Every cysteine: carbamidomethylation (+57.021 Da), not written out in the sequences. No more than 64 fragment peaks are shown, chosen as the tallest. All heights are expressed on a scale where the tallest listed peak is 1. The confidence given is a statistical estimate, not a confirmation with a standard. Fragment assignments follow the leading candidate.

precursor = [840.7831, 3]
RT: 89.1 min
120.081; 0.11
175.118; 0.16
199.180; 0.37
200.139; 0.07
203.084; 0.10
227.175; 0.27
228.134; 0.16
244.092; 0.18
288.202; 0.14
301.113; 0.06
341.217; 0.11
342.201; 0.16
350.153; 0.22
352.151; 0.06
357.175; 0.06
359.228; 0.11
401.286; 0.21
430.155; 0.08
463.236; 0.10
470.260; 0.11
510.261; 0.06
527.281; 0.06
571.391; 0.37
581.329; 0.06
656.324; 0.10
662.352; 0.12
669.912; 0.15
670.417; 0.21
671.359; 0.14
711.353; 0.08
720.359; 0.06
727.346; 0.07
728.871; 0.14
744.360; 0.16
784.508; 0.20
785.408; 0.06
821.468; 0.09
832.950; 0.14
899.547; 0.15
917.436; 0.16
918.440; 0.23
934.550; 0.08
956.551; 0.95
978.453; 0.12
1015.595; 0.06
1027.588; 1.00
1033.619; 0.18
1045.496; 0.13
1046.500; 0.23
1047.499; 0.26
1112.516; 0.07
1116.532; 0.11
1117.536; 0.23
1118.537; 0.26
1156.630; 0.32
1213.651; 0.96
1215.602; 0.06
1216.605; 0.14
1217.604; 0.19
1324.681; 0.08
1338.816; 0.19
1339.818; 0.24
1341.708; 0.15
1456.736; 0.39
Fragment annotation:
120.081 → imm(F)
744.360 → y15^2
821.468 → b7
934.550 → b8
978.453 → y9
1033.619 → b9
Best candidate: IVPNHFLLVPGVGAQGGSLEEVCK (prob. 60%); alternatively anything else (prob. 40%)
Neutral mass: 2519.327 Da
Apparently also in the isolation window: AMFIVAGAPANMDELK (2+), giving b2 203.084, b3 350.153, b4 463.236, y8 917.436, y10 1045.496, y11 1116.532, y12 1215.602

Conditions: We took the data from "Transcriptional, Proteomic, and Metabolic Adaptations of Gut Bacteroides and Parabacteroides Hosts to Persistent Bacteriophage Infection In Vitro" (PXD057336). Digestion of the proteins employed trypsin. MS2 spectra: HCD, acquired on Orbitrap Exploris 480.